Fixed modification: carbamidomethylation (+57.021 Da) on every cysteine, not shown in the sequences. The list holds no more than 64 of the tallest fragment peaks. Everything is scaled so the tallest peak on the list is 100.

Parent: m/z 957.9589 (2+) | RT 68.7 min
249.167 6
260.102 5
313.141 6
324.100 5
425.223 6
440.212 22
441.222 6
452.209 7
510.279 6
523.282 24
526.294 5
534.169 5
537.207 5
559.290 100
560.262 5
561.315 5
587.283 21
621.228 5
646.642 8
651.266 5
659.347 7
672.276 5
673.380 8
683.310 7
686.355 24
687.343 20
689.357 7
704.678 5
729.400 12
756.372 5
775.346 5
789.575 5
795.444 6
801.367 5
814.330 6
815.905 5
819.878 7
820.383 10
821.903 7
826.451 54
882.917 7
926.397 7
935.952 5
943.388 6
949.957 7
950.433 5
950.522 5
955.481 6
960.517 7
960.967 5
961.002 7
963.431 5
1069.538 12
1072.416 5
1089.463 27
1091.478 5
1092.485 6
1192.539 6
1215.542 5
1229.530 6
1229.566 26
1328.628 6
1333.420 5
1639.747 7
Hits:
1. YLYFVCNEPGLPWTR (very high)
Molecular formula: C91H127N21O23S | Mass error: -5.3 ppm | Bond coverage: 10 of 14 | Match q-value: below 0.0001 | Stretches of unproven order: Y1-L2, G10-L11, P12-W13, T14-R15
Peak identities:
440.212 b(3)
559.290 y(4)
587.283 b(4)
686.355 b(5)
729.400 y(6)
819.878 y(13)(2+)
820.383 y(13)(2+) isotope
826.451 y(7)
943.388 b(7)-NH3
955.481 y(8)
1069.538 y(9)
1089.463 b(8)
1229.566 y(10)
1328.628 y(11)
1639.747 b(13)

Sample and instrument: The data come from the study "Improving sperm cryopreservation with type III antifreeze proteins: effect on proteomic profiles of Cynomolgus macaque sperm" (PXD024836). Conditions of this sample: organism: Macaca fascicularis; material: sperm. Proteolysis: trypsin. Spectra were acquired on timsTOF Pro.